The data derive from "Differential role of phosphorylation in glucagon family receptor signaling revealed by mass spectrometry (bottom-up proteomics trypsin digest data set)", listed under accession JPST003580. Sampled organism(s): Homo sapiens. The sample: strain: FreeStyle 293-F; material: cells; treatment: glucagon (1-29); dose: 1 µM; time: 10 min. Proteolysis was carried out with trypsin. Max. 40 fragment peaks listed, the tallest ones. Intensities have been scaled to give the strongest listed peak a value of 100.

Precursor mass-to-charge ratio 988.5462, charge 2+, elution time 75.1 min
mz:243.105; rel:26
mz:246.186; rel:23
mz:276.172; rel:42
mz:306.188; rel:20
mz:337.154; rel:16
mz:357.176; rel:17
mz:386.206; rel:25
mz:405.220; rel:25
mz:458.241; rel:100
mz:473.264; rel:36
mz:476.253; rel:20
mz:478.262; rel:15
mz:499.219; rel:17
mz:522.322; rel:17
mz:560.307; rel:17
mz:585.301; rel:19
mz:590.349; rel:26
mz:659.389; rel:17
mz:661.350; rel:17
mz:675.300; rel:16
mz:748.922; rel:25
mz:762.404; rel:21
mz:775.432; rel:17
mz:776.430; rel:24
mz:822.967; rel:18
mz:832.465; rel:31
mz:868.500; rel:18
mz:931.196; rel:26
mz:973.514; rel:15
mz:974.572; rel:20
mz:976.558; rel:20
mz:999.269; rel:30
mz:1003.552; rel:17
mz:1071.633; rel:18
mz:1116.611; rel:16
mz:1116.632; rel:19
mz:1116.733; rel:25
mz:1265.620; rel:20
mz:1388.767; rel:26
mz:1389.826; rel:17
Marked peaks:
246.186	y2 +VK
560.307	y5 +GQE
661.350	y6 +T
762.404	y7 +T
974.572	y9 +LV
405.220	b3 +(cam)-FVT
476.253	b4 +A
775.432	b6 +IW
458.241	b4-H2O
276.172	a2
Sequences that fit: {"(cam)-FVTAIWNLLVTTGQEVK": 0.40, "anything else": 0.60}